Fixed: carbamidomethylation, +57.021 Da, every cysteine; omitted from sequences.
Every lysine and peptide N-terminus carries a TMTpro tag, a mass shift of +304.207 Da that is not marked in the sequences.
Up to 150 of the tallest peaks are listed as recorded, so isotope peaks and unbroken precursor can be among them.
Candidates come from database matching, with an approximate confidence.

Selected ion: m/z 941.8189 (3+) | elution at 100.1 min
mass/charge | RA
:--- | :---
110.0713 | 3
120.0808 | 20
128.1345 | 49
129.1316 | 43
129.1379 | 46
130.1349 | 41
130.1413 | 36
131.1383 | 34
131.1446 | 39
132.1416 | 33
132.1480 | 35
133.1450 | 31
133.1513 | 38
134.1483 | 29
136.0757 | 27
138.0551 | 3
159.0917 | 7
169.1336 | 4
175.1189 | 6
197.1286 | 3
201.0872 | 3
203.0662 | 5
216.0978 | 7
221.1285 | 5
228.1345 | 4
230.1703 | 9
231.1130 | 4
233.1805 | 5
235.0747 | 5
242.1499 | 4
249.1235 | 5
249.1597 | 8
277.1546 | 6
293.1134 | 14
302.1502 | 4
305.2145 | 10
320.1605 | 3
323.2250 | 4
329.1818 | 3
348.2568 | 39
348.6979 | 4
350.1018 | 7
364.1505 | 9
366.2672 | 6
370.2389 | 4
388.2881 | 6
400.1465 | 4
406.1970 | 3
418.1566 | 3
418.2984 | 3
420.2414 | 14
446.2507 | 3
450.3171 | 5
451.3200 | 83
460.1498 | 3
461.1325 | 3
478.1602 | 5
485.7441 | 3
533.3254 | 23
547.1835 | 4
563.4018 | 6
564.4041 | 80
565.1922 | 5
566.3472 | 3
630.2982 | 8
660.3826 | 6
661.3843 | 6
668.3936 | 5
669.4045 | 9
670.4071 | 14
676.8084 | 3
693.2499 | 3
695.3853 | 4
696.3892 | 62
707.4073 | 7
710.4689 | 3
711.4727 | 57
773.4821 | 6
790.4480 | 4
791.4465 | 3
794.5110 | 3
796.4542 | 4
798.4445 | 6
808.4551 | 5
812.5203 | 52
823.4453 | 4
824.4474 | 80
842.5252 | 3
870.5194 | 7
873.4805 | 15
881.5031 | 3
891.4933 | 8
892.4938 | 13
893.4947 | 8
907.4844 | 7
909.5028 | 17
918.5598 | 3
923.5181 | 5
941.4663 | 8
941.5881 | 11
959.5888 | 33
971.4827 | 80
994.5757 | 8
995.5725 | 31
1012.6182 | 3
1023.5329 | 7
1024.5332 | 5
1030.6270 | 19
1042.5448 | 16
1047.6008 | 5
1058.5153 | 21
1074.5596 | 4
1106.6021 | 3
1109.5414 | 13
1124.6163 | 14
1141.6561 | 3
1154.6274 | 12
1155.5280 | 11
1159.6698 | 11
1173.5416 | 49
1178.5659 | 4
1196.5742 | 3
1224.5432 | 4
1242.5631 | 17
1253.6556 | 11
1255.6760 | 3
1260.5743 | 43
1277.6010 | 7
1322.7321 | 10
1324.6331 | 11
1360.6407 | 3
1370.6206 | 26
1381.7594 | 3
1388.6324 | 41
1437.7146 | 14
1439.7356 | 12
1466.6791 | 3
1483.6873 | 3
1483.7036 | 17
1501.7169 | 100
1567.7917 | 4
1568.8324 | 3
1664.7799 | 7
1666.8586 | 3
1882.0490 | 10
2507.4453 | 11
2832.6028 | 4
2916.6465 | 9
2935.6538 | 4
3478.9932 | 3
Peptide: DLYQM[Oxidation]SDSQLYEAFTFLK, probability 0.99
Elemental formula: C117[13C]14H197N23[15N]4O39S
Error: +0.5 ppm
Intensity explained: 75%
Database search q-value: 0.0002
Observed mass: 2822.435 Da
Ions assigned: 451.3200 y1 +K, 564.4041 y2 +L, 711.4727 y3 +F, 812.5203 y4 +T, 959.5888 y5 +F, 1030.6270 y6 +A, 1159.6698 y7 +E, 1322.7321 y8 +Y, 420.2414 b1 +D, 533.3254 b2 +L, 696.3892 b3 +Y, 824.4474 b4 +Q, 971.4827 b5 +M[Oxidation], 1058.5153 b6 +S, 1173.5416 b7 +D, 1260.5743 b8 +S, 1388.6324 b9 +Q, 1501.7169 b10 +L, 1664.7799 b11 +Y, 794.5110 y4-H2O, 1012.6182 y6-H2O, 1141.6561 y7-H2O, 907.4844 b5-CH4SO, 1109.5414 b7-CH4SO, 1155.5280 b7-H2O, 1196.5742 b8-CH4SO, 1242.5631 b8-H2O, 1324.6331 b9-CH4SO, 1370.6206 b9-H2O, 1437.7146 b10-CH4SO, 1483.7036 b10-H2O, 668.3936 a3, 796.4542 a4, 1360.6407 a9, 201.0872 internal-EA, 203.0662 internal-SD, 216.0978 internal-SQ, 221.1285 internal-FT-CO, 231.1130 internal-FT-H2O, 235.0747 internal-M[Oxidation]S, 242.1499 internal-QL, 249.1235 internal-FT, 249.1597 internal-LY-CO, 277.1546 internal-LY, 293.1134 internal-YE, 302.1502 internal-AFT-H2O, 320.1605 internal-AFT, 329.1818 internal-SQL, 350.1018 internal-M[Oxidation]SD, 364.1505 internal-YEA, 406.1970 internal-LYE, 418.1566 internal-SDSQ, 478.1602 internal-QM[Oxidation]SD, 120.0808 F immonium, 136.0757 Y immonium, 305.2145 tag ion, 128.1345 reporter ion, 129.1316 reporter ion, 129.1379 reporter ion, 130.1349 reporter ion, 130.1413 reporter ion, 131.1383 reporter ion, 131.1446 reporter ion, 132.1416 reporter ion, 132.1480 reporter ion, 133.1450 reporter ion, 133.1513 reporter ion, 134.1483 reporter ion

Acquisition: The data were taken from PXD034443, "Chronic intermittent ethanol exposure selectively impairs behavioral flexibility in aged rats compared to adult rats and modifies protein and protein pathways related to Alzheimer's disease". The sample was prepared from Rattus norvegicus. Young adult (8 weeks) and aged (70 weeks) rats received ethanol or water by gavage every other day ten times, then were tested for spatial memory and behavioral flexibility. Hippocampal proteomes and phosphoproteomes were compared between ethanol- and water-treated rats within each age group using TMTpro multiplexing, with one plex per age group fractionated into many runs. Conditions of this sample: material: hippocampus; time: aged (70 weeks old at start); tmt mix: ethanol gavage and water gavage rats; fraction: 7. The digestion used trypsin. Spectra from Q Exactive HF.